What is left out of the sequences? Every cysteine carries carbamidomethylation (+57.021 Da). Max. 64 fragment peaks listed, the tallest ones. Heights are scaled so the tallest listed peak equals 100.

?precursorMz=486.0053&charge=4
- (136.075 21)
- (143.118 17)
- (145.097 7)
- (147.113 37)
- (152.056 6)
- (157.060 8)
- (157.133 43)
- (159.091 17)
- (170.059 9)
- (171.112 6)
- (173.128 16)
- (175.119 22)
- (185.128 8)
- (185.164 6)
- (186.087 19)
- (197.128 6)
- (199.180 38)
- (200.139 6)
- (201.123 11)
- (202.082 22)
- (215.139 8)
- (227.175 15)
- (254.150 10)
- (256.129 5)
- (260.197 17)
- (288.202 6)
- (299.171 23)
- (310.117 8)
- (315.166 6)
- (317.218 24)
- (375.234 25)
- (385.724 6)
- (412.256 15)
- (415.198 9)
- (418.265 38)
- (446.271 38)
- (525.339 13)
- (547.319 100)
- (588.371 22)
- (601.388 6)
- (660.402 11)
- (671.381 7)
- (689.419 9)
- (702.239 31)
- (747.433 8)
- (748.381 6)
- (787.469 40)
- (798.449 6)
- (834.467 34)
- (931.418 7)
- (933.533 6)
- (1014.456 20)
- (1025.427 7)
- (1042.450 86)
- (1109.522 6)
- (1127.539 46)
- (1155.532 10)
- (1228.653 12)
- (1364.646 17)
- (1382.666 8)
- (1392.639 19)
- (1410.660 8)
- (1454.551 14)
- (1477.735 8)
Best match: SNLAYDIVQLPTGLTGIK and a calcium ion in place of two protons (+37.947 Da), position not fixed by the fragments [high]
Protein: Heat shock 70 kDa protein 4 (Hspa4, Q61316)
Location: 85-102
Measured neutral mass: 1939.992 Da
Interpreted peaks: 1042.45 = b9, 1127.54 = a10, 418.27 = y4, 147.11 = y1, 702.24 = b6, 317.22 = y3, 299.17 = NLA internal, 202.08 = b2, 588.37 = y6, 136.08 = imm. Y, 1014.46 = a9, 1392.64 = b13-H2O, 260.20 = y2, 201.12 = y4-NH3^2, 1155.53 = b10, 689.42 = y7, 1382.67 = a13, 1410.66 = b13, 1025.43 = b9-NH3, 315.17 = b3, 256.13 = PTG internal

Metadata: Sample origin: Mus musculus. Conditions of this sample: strain: NOD; material: pancreatic islets. The protease used was trypsin. Run on timsTOF. These are deconvoluted peaks, so an ion of higher charge, the precursor included, can appear at its 1+ m/z.